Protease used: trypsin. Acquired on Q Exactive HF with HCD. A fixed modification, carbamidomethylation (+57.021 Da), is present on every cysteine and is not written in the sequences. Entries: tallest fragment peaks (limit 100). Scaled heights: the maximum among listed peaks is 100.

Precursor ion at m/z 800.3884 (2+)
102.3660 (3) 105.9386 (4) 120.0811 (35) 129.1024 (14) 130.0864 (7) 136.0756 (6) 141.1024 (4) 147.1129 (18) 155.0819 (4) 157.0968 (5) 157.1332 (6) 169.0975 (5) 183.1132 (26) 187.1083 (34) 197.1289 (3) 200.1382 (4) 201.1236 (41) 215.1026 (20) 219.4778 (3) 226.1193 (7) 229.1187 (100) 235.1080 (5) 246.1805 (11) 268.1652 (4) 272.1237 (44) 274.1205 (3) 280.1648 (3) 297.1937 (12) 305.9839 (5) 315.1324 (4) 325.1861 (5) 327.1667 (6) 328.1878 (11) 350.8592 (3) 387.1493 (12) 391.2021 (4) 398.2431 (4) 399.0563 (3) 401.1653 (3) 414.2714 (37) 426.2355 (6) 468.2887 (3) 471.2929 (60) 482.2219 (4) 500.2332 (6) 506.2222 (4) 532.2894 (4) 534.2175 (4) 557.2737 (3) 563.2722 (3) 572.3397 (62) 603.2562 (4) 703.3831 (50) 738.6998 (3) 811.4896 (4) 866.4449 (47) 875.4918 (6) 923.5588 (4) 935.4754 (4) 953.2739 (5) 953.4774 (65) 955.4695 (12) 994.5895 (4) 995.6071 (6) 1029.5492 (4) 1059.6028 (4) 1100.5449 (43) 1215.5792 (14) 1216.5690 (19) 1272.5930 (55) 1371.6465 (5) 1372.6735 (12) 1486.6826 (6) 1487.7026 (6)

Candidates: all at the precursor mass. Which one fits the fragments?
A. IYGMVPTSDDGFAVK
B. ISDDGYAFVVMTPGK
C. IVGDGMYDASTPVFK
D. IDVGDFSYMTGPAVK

D

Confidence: 99%
Assignments: 120.0811: Imm-F, 129.1024: y1-H2O, 130.0864: y1-NH3, 136.0756: Imm-Y, 141.1024: PA-CO internal, 147.1129: y1, 155.0819: GP internal, 157.0968: VG internal, 169.0975: PA internal, 187.1083: DV-CO internal, 201.1236: a2, 215.1026: DV internal, 226.1193: GPA internal, 229.1187: b2, 235.1080: FS internal, 246.1805: y2, 268.1652: PAV internal, 272.1237: DVG internal, 325.1861: GPAV internal, 327.1667: TGPA internal, 328.1878: b3, 387.1493: DVGD internal, 414.2714: y4, 471.2929: y5, 482.2219: b5-H2O, 500.2332: b5, 572.3397: y6, 703.3831: y7, 866.4449: y8, 935.4754: y9-H2O, 953.4774: y9, 1100.5449: y10, 1215.5792: y11, 1272.5930: y12, 1486.6826: y14